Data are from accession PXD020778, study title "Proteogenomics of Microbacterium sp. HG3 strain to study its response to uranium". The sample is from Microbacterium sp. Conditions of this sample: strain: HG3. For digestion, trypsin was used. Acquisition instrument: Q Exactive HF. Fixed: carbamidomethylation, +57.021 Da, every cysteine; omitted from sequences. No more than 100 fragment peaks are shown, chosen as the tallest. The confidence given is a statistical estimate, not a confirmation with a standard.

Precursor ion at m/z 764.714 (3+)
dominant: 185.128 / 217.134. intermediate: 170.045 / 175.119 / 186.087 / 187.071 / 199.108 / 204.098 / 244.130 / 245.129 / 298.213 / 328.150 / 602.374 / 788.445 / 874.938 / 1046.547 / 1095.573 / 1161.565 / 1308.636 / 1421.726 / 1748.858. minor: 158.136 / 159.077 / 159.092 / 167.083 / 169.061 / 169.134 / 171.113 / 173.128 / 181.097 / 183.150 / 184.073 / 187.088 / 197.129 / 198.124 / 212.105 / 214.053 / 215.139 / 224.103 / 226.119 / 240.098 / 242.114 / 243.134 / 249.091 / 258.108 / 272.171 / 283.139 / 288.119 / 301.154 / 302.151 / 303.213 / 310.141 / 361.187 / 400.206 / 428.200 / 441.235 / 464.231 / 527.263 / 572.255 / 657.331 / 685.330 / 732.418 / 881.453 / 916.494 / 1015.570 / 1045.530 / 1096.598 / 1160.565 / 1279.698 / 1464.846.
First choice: VGSGPFPTELFDEQGEWLRK - 90%
Calculated monoisotopic mass: 2291.1222 Da | Source protein: Adenylosuccinate synthase (NMQ05_00465, A0ACD4B5X1)
Annotated peaks: 788.445: y6, 602.374: y4, 244.130: b3, 1160.565: y9, 283.139: b4-H2O, 1045.530: y8, 916.494: y7, 159.092: imm W, 303.213: y2, 226.119: b3-H2O, 527.263: b6-H2O, 301.154: b4